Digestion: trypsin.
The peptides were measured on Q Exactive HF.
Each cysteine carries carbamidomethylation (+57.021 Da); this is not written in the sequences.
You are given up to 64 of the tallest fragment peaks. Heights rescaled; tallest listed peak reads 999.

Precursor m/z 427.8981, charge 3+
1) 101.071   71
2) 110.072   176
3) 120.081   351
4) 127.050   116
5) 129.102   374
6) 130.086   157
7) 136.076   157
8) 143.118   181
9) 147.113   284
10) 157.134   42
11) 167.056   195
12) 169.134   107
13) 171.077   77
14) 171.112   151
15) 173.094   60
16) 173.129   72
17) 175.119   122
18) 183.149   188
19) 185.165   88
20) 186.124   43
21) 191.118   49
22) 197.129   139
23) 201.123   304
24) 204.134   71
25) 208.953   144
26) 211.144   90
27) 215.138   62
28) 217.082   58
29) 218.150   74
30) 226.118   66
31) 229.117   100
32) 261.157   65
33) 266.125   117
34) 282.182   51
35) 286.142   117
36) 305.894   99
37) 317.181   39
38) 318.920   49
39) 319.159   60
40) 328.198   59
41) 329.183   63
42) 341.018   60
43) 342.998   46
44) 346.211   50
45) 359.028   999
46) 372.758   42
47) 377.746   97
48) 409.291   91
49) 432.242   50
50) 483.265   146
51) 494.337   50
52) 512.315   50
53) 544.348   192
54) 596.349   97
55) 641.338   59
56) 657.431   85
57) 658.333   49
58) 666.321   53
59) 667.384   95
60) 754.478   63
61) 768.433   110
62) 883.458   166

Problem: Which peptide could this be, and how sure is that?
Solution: LGDLDTALHQAK
Match confidence: confident, 99%

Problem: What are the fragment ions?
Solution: 101.07 Q immonium, 110.07 H immonium, 129.10 y1-18, 130.09 y1-17, 143.12 a2, 147.11 y1, 171.11 b2, 201.12 y2-17, 218.15 y2, 286.14 b3, 328.20 y3-18, 329.18 y3-17, 346.21 y3, 483.27 y4, 596.35 y5, 641.34 prec^2, 667.38 y6, 768.43 y7, 883.46 y8

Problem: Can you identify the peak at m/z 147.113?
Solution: The signal at m/z 147.113 is annotated y1: the last residue (K), charge 1+.